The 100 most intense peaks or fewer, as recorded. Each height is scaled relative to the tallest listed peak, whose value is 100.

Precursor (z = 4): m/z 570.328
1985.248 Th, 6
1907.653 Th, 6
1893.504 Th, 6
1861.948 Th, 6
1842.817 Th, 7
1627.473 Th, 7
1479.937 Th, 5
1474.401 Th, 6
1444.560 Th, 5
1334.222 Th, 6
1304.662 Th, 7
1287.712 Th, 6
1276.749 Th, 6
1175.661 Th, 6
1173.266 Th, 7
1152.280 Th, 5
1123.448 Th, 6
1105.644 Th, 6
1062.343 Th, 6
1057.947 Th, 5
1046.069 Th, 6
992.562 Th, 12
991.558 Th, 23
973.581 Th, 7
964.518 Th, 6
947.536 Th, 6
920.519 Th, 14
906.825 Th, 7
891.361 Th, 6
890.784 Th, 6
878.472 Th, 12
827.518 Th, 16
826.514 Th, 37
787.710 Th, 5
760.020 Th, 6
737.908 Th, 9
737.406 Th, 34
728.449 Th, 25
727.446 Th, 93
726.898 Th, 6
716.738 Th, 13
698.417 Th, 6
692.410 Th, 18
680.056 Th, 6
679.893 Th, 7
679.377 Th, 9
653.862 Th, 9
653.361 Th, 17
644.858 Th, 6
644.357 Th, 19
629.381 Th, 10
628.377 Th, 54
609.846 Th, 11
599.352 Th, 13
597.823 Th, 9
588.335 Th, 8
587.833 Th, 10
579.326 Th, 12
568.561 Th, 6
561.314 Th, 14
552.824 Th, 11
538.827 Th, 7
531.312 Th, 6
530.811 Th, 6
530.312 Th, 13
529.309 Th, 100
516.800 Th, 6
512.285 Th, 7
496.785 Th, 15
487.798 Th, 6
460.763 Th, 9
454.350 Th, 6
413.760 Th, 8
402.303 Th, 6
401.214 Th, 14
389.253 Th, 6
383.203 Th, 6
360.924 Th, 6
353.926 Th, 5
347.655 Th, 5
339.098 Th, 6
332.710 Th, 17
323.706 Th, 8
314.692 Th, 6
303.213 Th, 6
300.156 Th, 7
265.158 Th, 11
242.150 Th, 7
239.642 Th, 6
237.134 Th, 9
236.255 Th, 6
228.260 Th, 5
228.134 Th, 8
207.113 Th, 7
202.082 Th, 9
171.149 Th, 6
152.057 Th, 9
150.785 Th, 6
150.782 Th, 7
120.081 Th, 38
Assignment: IQVHTLLDALNSFVVVPERK, 99%
Modifications: none
Theoretical neutral mass: 2277.2845 Da
Explained intensity: 65%
Cleavages seen: 15 of 19
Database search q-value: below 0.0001
Measured neutral mass: 2277.283 Da
Peak labels: 303.213 y2+, 529.309 y4+, 265.158 y4++, 628.377 y5+, 314.692 y5++, 727.446 y6+, 826.514 y7+, 413.760 y7++, 973.581 y8+, 587.833 y10++, 679.893 y12++, 737.406 y13++, 242.150 b2+, 239.642 b4++, 579.326 b5+, 692.410 b6+, 920.519 b8+, 460.763 b8++, 991.558 b9+, 552.824 b10++, 609.846 b11++, 653.361 b12++, 726.898 b13++, 512.285 y4-NH3+, 561.314 b5-H2O+, 1287.712 b12-H2O+, 644.357 b12-H2O++, 202.082 internal-NS, 228.134 internal-QV, 237.134 internal-VH, 300.156 internal-LDA, 383.203 internal-PER, 120.081 immonium F, 530.312 y4+ isotope, 531.312 y4+ 2nd isotope, 588.335 y10++ isotope, 629.381 y5+ isotope, 644.858 b12-H2O++ isotope, 653.862 b12++ isotope, 728.449 y6+ isotope, 737.908 y13++ isotope, 827.518 y7+ isotope, 992.562 b9+ isotope

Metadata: The sample under study is from Chlamydomonas reinhardtii. Recorded for this sample: material: soluble secretome of mating gametes; extract: SDS-PAGE gel slice, tryptic digest. The proteins had been digested by trypsin. Note that the instrument was Orbitrap Fusion.